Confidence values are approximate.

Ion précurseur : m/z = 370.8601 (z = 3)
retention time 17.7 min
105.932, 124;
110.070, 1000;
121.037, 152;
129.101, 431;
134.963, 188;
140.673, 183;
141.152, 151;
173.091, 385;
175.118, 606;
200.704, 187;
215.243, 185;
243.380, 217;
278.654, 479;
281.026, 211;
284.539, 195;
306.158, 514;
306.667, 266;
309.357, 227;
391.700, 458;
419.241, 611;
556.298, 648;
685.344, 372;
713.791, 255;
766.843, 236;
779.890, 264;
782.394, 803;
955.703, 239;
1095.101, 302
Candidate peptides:
- KAEPEHIMR (0.99)
Molecular formula: C47H79N15O14S
Error: -6.0 ppm
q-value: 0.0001
Neutral mass: 1109.558 Da
Residues whose order the peaks leave open: K1-E3
Fragment assignments: 175.12 = y1, 306.16 = y2, 419.24 = y3, 556.30 = y4, 278.65 = y4^2, 685.34 = y5, 782.39 = y6, 391.70 = y6^2, 110.07 = immonium H

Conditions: The biological material was derived from Flavobacterium johnsoniae UW101. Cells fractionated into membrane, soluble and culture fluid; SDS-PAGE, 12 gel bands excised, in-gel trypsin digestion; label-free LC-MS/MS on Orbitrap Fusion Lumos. Conditions of this sample: strain: UW101; material: soluble fraction; extract: SDS-PAGE gel bands, trypsin digest. Peptides were produced with trypsin as the protease. Measurements were performed with Orbitrap Fusion Lumos as the instrument.